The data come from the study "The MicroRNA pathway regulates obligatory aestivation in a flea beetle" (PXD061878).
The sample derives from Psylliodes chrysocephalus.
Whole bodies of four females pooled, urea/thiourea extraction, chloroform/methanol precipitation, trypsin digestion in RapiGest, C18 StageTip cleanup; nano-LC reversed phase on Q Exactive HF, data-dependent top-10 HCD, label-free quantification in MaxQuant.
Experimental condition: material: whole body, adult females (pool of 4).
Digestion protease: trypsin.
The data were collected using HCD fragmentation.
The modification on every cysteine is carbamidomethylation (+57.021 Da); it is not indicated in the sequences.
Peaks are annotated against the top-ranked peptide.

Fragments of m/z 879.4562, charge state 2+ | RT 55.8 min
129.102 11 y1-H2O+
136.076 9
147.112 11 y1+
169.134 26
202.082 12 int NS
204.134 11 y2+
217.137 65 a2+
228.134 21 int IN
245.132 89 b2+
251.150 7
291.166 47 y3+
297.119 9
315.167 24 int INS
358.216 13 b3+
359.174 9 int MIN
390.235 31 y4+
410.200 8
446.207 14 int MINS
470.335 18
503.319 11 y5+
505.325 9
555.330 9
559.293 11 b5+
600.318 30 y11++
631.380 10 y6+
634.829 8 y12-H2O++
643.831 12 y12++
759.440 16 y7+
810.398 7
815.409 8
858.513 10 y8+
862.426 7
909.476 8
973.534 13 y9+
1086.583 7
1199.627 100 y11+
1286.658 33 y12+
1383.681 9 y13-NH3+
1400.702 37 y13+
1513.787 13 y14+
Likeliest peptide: IMINSPEDVQQIVSGK
Confidence: almost certain, 99%
Mods: none | Monoisotopic mass: 1756.9029 Da | Precursor mass error: -2.9 ppm | Cleavages seen: 13 of 15 | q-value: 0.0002 | Residues the ladder does not order: I1-M2, P6-E7